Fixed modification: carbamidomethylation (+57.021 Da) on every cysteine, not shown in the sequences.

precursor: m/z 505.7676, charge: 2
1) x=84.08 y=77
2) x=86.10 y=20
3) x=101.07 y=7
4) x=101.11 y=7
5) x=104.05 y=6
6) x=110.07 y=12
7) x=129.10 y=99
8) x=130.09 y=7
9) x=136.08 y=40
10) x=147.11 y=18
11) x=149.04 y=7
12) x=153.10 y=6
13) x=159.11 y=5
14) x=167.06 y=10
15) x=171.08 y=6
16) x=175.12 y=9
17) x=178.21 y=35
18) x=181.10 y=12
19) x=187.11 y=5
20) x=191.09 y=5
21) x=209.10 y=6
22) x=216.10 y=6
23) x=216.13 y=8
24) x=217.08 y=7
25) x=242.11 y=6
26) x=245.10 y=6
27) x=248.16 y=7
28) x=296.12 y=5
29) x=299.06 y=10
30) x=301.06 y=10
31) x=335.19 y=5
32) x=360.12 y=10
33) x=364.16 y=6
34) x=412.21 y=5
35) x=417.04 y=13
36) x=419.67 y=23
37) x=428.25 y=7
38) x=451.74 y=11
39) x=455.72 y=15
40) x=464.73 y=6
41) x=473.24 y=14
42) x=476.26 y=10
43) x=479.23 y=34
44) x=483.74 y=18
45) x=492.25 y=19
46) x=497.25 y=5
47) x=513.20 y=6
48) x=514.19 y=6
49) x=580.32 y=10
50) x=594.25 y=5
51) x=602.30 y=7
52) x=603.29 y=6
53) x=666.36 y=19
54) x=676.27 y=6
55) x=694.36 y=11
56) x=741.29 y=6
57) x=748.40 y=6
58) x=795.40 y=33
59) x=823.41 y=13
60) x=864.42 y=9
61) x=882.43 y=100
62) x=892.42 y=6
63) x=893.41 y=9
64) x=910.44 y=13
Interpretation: KLS(ph)AVPSTK (low, 60%); KLSAVPS(ph)TK (very low, 35%); KLSAVPST(ph)K (very low, 5%)
Too few site-determining ions to place the modification firmly.
Observed mass: 1009.521 Da
Ion assignments under the best match: 84.08 is imm K-NH3, 86.10 is imm L/I, 101.11 is a1, 129.10 is y1-H2O, 130.09 is y1-NH3, 147.11 is y1, 248.16 is y2, 335.19 is y3, 497.25 is p-NH3^2+, 864.42 is b8, 882.43 is y8

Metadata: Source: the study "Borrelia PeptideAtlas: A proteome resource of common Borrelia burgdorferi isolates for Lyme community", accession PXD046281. This sample is of Borreliella burgdorferi origin. Sample conditions: run type: fraction series; strain: B31-5A4; extract: total proteome, high pH reversed-phase fractionation; fraction: fraction 14.